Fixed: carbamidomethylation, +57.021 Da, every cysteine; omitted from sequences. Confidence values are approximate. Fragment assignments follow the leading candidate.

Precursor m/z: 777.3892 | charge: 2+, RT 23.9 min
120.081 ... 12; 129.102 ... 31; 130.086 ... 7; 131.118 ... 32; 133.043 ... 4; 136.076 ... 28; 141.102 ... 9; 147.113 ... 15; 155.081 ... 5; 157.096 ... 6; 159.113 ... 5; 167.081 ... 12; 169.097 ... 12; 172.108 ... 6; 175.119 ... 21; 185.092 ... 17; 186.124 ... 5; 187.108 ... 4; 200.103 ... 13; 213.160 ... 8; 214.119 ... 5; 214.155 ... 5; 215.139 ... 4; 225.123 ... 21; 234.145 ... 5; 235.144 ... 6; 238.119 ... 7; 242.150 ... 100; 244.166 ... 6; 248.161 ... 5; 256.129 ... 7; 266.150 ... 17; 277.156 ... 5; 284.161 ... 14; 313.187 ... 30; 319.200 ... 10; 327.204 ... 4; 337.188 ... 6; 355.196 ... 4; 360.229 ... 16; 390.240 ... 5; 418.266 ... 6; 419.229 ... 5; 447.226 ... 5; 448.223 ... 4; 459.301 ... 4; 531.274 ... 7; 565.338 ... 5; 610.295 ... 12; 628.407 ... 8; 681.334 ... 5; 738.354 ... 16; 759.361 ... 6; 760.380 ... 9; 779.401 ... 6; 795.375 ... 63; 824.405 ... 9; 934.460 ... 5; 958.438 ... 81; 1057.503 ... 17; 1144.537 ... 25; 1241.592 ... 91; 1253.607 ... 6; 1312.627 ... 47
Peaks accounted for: 175.119: y1 +R; 610.295: y6; 681.334: y7 +A; 738.354: y8 +G; 795.375: y9 +G; 958.438: y10 +Y; 1057.503: y11 +V; 1144.537: y12 +S; 1241.592: y13 +P; 1312.627: y14 +A; 242.150: b2 +IQ; 313.187: b3 +A; 225.123: b2-NH3; 214.155: a2; 141.102: int. AP-CO; 157.096: int. PS-CO; 159.113: int. SV-CO; 167.081: int. PS-H2O; 169.097: int. AP; 172.108: int. QA-CO; 185.092: int. PS; 187.108: int. SV; 200.103: int. QA; 238.119: int. APS-H2O; 256.129: int. APS; 266.150: int. PSV-H2O; 284.161: int. PSV; 355.196: int. APSV; 447.226: int. PSVY; 136.076: Imm-Y
What it could be:
1. IQAPSVYGGAGGYGTR - 99%
PTMs: none
Molecular formula: C68H104N20O22
Calculated mass: 1552.7634 Da
Precursor error: +0.3 ppm
Explained intensity: 71%
Protein match: Keratin, type I cytoskeletal 20 (KRT40, A0A8V0ZQ00)
Position in protein: 36-51
Neutral mass: 1552.764 Da

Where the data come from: The sample derives from Gallus gallus. Sample conditions: material: enrichment culture cell pellet from caecal digesta; treatment: 13C-labelled myo-inositol, 1 mM; dose: 1 mM; time: 8 hour incubation; medium: anaerobic minimal medium, 39 °C. Proteins were digested with trypsin. The instrument was Q Exactive HF, and the fragmentation method was HCD.